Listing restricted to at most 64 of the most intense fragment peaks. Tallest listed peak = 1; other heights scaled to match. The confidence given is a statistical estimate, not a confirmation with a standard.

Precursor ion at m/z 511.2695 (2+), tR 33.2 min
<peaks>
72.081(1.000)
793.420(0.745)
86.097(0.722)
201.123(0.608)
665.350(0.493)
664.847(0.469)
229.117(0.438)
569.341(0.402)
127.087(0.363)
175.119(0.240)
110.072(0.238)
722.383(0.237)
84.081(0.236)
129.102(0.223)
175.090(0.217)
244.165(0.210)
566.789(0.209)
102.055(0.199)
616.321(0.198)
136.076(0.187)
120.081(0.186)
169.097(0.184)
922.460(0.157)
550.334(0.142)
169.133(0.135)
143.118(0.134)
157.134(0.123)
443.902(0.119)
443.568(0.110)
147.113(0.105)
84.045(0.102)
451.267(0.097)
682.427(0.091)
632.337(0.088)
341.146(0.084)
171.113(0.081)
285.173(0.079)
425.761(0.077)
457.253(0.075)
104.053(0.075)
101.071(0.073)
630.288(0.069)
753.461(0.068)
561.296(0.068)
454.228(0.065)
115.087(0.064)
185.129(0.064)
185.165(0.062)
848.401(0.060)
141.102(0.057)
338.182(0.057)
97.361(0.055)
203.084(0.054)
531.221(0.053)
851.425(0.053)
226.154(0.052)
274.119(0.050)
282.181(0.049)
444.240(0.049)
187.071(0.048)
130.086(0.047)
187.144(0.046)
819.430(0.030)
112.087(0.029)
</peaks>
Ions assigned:
175.12 → y1
338.18 → y2
451.27 → y3
550.33 → y4
722.38 → y6
793.42 → y7
922.46 → y8
229.12 → b2
201.12 → a2
72.08 → imm V
84.05 → imm E-18
86.10 → imm L/I
102.06 → imm E
112.09 → imm R-17
136.08 → imm Y
First choice: VEAGDVLYR
ID confidence: 0.99
Chemical formula: C45H72N12O15
Calculated monoisotopic mass: 1020.5240 Da
Mass error: +0.4 ppm
Bond coverage: 7 of 8
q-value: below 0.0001
Taxon: Paracoccus denitrificans
Order not shown by the fragments: G4-D5
Probable co-eluting peptide: GDPALPPVTR (2+), giving b4 341.15, b5 454.23, y5 569.34, y6 682.43, y7 753.46

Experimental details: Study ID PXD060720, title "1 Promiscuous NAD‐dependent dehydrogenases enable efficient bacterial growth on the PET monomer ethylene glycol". The biological material was derived from Paracoccus denitrificans SD1. Cell pellets lysed in detergent with heat and sonication, reduced (TCEP), alkylated (iodoacetamide), SP3 cleanup and tryptic digest, C18 desalting; nanoLC C18 reversed-phase, Orbitrap, data-independent acquisition. Sample conditions: material: cells. The digestion used trypsin. Instrument used: Orbitrap Exploris 480. Fragmentation used: HCD.